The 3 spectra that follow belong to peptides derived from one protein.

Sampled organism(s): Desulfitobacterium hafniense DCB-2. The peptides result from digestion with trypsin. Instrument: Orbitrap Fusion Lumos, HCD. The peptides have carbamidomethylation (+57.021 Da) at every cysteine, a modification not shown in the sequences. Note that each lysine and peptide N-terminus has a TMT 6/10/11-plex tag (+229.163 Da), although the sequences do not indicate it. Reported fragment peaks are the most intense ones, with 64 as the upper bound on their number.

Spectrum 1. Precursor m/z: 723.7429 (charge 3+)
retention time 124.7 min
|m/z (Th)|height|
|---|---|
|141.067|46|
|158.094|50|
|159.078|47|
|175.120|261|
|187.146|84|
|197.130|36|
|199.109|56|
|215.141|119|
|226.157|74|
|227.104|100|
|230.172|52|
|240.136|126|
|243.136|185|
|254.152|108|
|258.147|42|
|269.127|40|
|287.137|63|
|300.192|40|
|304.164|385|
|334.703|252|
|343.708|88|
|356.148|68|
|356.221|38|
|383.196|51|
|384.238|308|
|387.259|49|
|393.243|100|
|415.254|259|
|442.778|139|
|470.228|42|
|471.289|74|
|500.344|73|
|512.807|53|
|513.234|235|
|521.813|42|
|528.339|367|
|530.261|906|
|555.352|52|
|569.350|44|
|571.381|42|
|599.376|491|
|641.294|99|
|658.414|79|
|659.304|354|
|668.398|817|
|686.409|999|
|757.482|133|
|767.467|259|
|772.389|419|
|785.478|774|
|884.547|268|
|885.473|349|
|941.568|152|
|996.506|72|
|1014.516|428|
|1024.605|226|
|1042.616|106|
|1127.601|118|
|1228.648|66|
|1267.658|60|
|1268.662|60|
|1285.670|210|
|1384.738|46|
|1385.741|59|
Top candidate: GGALASVVGTLELLEPEER [0.99]
Annotated peaks: int(AS-H2O) at 141.067 | y1-NH3 at 158.094 | int(AS) at 159.078 | y1 at 175.120 | int(TL-CO) at 187.146 | int(TL-H2O) at 197.130 | int(EP-CO) at 199.109 | int(TL) at 215.141 | int(EP) at 227.104 | whole tag at 230.172 | int(ASV-H2O) at 240.136 | int(LE) at 243.136 | int(ASV) at 258.147 | y2-NH3 at 287.137 | y2 at 304.164 | int(EPE) at 356.148 | int(LEL) at 356.221 | a3 at 387.259 | b3 at 415.254 | a4 at 500.344 | y4-NH3 at 513.234 | b4 at 528.339 | y4 at 530.261 | a5 at 571.381 | b5 at 599.376 | y5-H2O at 641.294 | a6 at 658.414 | y5 at 659.304 | b6-H2O at 668.398 | b6 at 686.409 | a7 at 757.482 | b7-H2O at 767.467 | y6 at 772.389 | b7 at 785.478 | b8 at 884.547 | y7 at 885.473 | b9 at 941.568 | y8-H2O at 996.506 | y8 at 1014.516 | b10-H2O at 1024.605 | b10 at 1042.616 | y9 at 1127.601 | y10 at 1228.648 | y11-H2O at 1267.658 | y11-H2O 13C at 1268.662 | y11 at 1285.670 | y12 at 1384.738 | y12 13C at 1385.741

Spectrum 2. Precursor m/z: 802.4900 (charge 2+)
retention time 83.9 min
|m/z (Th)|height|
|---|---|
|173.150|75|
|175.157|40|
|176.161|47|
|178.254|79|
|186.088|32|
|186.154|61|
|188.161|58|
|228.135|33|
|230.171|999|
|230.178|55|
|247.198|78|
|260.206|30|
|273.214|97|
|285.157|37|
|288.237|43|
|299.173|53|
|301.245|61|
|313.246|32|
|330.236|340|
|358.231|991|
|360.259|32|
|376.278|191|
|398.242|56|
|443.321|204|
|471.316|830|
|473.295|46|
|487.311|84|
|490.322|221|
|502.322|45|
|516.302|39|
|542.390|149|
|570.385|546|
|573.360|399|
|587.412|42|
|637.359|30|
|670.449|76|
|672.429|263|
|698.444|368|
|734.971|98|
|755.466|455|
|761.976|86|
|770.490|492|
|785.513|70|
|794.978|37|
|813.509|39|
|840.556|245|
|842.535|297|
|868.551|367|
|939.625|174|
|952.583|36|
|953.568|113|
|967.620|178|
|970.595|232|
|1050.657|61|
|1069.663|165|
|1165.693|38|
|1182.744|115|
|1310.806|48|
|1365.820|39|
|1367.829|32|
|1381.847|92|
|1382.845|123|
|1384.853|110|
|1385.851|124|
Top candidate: QLVQGIVM(ox)NK [0.99]
Annotated peaks: int(QG) at 186.088 | int(VQ) at 228.135 | whole tag at 230.171 | int(VQG) at 285.157 | int(QGI) at 299.173 | a1 at 330.236 | b1 at 358.231 | y1 at 376.278 | int(LVQG) at 398.242 | a2 at 443.321 | b2 at 471.316 | y2-NH3 at 473.295 | y2 at 490.322 | a3 at 542.390 | b3 at 570.385 | y3-CH4SO at 573.360 | y3 at 637.359 | a4 at 670.449 | y4-CH4SO at 672.429 | b4 at 698.444 | b5 at 755.466 | precursor-CH4SO(2+) at 770.490 | y5-CH4SO at 785.513 | a6 at 840.556 | y6-CH4SO at 842.535 | b6 at 868.551 | a7 at 939.625 | b7 at 967.620 | y7-CH4SO at 970.595 | b8-CH4SO at 1050.657 | y8-CH4SO at 1069.663 | y9-CH4SO at 1182.744

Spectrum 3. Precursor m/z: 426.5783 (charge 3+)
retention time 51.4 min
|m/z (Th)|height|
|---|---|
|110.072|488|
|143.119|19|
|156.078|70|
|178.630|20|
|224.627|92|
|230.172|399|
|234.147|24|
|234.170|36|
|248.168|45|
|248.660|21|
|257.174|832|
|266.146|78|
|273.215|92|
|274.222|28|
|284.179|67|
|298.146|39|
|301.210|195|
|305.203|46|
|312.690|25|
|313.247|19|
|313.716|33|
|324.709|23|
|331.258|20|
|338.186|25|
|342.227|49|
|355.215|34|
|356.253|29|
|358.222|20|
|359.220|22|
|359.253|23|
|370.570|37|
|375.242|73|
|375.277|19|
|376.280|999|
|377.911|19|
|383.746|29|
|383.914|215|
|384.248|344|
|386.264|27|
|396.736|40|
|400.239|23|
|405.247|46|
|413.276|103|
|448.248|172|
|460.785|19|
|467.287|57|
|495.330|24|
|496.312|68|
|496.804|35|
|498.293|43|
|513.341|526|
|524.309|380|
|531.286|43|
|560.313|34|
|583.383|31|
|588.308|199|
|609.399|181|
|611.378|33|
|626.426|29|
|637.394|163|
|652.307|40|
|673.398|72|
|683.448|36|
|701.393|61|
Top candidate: AM(ox)M(ox)GLHK [0.99]
Annotated peaks: H immonium at 110.072 | whole tag at 230.172 | y2-NH3(2+) at 248.660 | y2(2+) at 257.174 | a1 at 273.215 | b1 at 301.210 | y3-NH3(2+) at 305.203 | y3(2+) at 313.716 | y4(2+) at 342.227 | y1-NH3 at 359.253 | y1 at 376.280 | b2-CH4SO at 384.248 | precursor-CH4SO(3+) at 405.247 | b2 at 448.248 | y2-H2O at 495.330 | y2-NH3 at 496.312 | y2 at 513.341 | b3-CH4SO at 531.286 | b4-CH4SO at 588.308 | y3-NH3 at 609.399 | y3 at 626.426 | b4 at 652.307 | y4 at 683.448 | b5-CH4SO at 701.393

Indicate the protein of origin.
Cobyric acid synthase (cobQ, B8G242).

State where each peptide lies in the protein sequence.
GGALASVVGTLELLEPEER (175-193), QLVQGIVMNK (194-203), AMMGLHK (507-513).

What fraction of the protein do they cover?
The coverage comes to 36 of 514 residues, or 7%.